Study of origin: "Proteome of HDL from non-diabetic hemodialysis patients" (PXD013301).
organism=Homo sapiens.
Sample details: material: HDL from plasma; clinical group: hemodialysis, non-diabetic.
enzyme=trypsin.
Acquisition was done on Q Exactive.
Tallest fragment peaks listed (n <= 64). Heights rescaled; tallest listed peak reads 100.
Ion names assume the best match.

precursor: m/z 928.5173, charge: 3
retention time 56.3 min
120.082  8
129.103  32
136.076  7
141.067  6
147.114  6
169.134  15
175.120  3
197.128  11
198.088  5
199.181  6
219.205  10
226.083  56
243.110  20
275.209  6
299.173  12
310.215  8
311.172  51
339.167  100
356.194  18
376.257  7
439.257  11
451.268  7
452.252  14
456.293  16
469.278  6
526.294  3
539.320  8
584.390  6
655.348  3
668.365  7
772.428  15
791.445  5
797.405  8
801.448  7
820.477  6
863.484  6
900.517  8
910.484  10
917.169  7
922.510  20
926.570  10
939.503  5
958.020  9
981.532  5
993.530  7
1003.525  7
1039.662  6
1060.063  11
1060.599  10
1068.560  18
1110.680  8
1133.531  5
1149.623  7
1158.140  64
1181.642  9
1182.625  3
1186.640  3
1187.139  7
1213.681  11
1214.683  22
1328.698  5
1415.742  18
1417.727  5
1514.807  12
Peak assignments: 120.082 Imm-F, 129.103 y1-18, 136.076 Imm-Y, 147.114 y1, 169.134 PV-28 internal, 197.128 PV internal, 226.083 b2-17, 243.110 b2, 275.209 y2, 310.215 LPV internal, 339.167 b3-17, 356.194 b3, 376.257 y3, 439.257 PVLE internal, 451.268 b4-18, 452.252 b4-17, 469.278 b4, 539.320 y4, 668.365 y5, 797.405 y6, 910.484 y7, 922.510 precursor-18(3+), 981.532 y8, 1003.525 y17(2+), 1060.063 y18(2+), 1068.560 y9, 1149.623 y20-17(2+), 1158.140 y20(2+), 1181.642 y10, 1214.683 y21(2+), 1328.698 y11, 1415.742 y12, 1514.807 y13
Putative IDs:
* [+57.0215]-QGLLPVLESFKVSFLSALEEYTKK (0.50)
* something else (0.50)
Measured neutral mass: 2782.530 Da